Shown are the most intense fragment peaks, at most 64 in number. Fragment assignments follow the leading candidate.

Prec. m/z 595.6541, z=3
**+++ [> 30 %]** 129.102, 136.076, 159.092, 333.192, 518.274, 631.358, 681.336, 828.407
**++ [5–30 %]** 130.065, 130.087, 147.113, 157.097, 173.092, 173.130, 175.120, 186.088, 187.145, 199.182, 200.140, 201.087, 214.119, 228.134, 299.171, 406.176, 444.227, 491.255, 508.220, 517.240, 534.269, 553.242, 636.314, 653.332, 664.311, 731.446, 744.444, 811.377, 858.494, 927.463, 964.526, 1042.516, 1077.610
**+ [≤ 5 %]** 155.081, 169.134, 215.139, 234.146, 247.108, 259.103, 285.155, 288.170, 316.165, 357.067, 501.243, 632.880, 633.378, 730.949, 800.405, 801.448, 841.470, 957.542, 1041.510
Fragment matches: 129.102 -> y(1)-H2O, 130.087 -> y(1)-NH3, 147.113 -> y(1), 159.092 -> Imm-W, 186.088 -> internal GQ, 200.140 -> internal NL-CO, 214.119 -> internal VN, 228.134 -> internal NL, 259.103 -> internal SGN, 299.171 -> internal LGQ, 316.165 -> y(2)-NH3, 333.192 -> y(2), 406.176 -> internal FSGN, 444.227 -> y(3)-NH3, 501.243 -> y(4)-NH3, 517.240 -> b(5)-NH3, 518.274 -> y(4), 534.269 -> b(5), 631.358 -> y(5), 664.311 -> b(6)-NH3, 681.336 -> b(6), 744.444 -> y(6), 800.405 -> a(7), 811.377 -> b(7)-NH3, 828.407 -> b(7), 858.494 -> y(7), 927.463 -> b(8), 957.542 -> y(8), 1041.510 -> b(9)
Top candidate: KFSGNFFVNLLGQWK
Estimated confidence: almost certain
Mods: none
Chemical formula: C87H125N21O20
Calculated mass: 1783.9410 Da
Precursor error: -0.3 ppm
Explained intensity: 75%
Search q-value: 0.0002
Precursor neutral mass: 1783.940 Da
Order not shown by the fragments: K1-N5, G12-Q13

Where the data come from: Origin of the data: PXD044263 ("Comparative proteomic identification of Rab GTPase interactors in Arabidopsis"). Organism of origin: Arabidopsis thaliana. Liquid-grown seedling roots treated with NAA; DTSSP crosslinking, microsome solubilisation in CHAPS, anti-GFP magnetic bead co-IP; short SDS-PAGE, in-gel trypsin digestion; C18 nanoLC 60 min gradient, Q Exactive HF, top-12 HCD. Sample conditions: strain: Col-0; material: roots; treatment: naphthyl acetic acid; dose: 5 µM; time: 3 days after treatment (17 days growth); medium: 0.3x Murashige and Skoog, 1% sucrose, liquid; extract: anti-GFP co-immunoprecipitation of crosslinked microsomes. Protein cleavage by trypsin.